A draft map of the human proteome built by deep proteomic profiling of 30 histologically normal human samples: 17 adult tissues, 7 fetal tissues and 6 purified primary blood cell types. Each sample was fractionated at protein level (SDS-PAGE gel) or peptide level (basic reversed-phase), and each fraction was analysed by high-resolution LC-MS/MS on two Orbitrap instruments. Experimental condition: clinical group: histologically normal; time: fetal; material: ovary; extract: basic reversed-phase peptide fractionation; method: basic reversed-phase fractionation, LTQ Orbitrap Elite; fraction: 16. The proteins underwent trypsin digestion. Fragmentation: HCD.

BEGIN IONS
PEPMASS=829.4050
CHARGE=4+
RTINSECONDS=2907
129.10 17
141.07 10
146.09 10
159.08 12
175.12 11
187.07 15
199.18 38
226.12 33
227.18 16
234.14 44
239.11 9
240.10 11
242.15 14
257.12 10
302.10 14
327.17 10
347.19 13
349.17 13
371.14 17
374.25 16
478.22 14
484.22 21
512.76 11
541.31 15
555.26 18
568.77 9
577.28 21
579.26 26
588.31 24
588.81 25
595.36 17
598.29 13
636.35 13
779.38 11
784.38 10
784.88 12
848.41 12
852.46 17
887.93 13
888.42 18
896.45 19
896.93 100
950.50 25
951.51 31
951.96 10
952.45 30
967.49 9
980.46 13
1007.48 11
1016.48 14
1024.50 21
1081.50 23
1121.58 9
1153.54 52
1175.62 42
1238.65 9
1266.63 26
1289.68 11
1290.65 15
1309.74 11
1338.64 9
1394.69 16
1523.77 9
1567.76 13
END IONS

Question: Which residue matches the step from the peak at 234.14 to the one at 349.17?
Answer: Peak-to-peak difference 115.03; matches aspartate (D), residue mass 115.03.

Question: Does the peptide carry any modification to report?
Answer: No, none to report.

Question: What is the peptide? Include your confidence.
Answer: ADDPLRLDQELQQPQTQEKTSNSLTEDSK
Reliability: confident

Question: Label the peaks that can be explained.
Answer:
  896.93 y_16++
  1153.54 b_10
  234.14 y_2
  226.12 int(QP)
  952.45 y_17-NH3++
  1266.63 b_11
  579.26 y_5
  1081.50 y_10
  577.28 b_10++
  1024.50 b_9
  896.45 b_8
  888.42 y_16-NH3++
  129.10 y_1-H2O
  595.36 int(PLRLD)
  1394.69 b_12
  187.07 b_2
  1016.48 y_18-NH3++
  242.15 int(LQ)
  478.22 y_4
  302.10 b_3
  887.93 y_16-H2O++
  349.17 y_3
  1567.76 y_14
  598.29 y_16+++
  980.46 y_9
  784.88 y_14++ isotope
  159.08 a_2
  848.41 y_15++
  779.38 y_7
  1007.48 b_9-NH3
  512.76 b_9++
  257.12 int(QQ)
  327.17 int(PQT)
  784.38 y_14++
  951.96 y_17-H2O++
  568.77 b_10-NH3++
  1338.64 y_12

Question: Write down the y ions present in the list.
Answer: y2, y3, y4, y5, y7, y9, y10, y12, y14, y15 and y16.

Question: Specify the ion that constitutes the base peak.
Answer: What appears at m/z 896.93 is y_16++, namely the last 16 residues (PQTQEKTSNSLTEDSK), charge 2+.

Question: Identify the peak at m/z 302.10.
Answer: The ion b_3 gives the peak at m/z 302.10; it corresponds to the first 3 residues (ADD), charge 1+.